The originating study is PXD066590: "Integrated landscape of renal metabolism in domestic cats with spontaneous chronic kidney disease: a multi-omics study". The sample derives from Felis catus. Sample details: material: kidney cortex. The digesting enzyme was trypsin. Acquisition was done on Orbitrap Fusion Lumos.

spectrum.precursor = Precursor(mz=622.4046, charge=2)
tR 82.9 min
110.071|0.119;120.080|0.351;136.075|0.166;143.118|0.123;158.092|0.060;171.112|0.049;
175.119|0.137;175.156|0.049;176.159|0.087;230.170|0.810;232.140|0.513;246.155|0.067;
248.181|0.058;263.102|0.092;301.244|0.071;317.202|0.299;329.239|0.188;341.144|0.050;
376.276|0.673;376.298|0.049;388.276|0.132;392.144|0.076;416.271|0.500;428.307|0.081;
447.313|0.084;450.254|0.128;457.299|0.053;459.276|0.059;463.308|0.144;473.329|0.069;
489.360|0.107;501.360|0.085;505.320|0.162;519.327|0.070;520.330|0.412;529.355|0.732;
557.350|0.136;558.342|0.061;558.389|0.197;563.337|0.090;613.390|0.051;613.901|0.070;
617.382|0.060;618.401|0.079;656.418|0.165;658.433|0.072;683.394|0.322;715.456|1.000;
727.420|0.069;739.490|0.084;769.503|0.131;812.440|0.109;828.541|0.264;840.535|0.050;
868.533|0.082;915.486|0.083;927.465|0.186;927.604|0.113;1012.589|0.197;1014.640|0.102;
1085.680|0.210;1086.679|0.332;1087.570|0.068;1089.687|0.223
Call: [+229.1629]-SVLPIEK[+229.1629] (very strong)
Mods: a TMT 6/10/11-plex tag on the N-terminus and a TMT 6/10/11-plex tag on K7
Elemental formula: C52[13C]8H104N10[15N]2O15
Calculated monoisotopic mass: 1242.7953 Da
Intensity explained: 44%
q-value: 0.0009
Taxon: Felis catus
Neutral mass: 1242.795 Da
Stretches of unproven order: none
Fragment matches: 715.46 y4, 230.17 cleaved tag, 529.36 b3, 376.28 y1, 416.27 b2, 317.20 b1, 828.54 y5, 505.32 y2, 388.28 a2, 927.60 y6, 501.36 a3, 739.49 b5, 868.53 b6, 618.40 y3
Another precursor seems to contribute: [+229.1629]-VVEVLAGDGR [z=2] - 175.12 y1, 232.14 y2, 428.31 b2, 557.35 b3, 656.42 b4, 769.50 b5, 840.54 b6, 915.49 y9, 1012.59 b8